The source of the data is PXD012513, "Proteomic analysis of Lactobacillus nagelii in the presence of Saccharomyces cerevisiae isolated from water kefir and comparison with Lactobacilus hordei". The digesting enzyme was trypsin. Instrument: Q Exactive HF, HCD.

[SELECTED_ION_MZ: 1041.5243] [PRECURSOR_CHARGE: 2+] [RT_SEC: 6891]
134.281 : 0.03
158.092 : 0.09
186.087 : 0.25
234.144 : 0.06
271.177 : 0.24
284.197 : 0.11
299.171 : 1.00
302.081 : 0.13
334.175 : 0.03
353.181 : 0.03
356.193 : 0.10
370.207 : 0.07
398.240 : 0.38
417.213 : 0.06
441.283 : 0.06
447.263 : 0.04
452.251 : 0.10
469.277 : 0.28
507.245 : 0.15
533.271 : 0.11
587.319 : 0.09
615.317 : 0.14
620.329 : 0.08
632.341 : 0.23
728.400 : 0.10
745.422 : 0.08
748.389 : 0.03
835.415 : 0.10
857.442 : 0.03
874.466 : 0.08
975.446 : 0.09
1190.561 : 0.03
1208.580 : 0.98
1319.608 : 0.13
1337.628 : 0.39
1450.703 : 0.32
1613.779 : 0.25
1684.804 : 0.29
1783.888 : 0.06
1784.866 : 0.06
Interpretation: NALVAYLEPFESQLSADSK
Confidence: 99%
Calculated monoisotopic mass: 2081.0317 Da; Precursor error: +1.1 ppm; Share of listed intensity explained: 89%; Measured neutral mass: 2081.034 Da
Assigned peaks: 299.171 [b3], 1208.580 [y11], 1337.628 [y12], 398.240 [b4], 1450.703 [y13], 1684.804 [y15], 469.277 [b5], 1613.779 [y14], 186.087 [b2], 271.177 [a3], 632.341 [b6], 507.245 [y5], 615.317 [b6-NH3], 1319.608 [y12-H2O], 284.197 [ALV internal], 452.251 [b5-NH3], 728.400 [b7-NH3], 835.415 [y8], 158.092 [a2], 620.329 [y6], 745.422 [b7], 874.466 [b8], 1783.888 [y16], 441.283 [a5], 234.144 [y2], 447.263 [LVAY internal], 1190.561 [y11-H2O], 334.175 [VAY internal], 748.389 [y7], 857.442 [b8-NH3]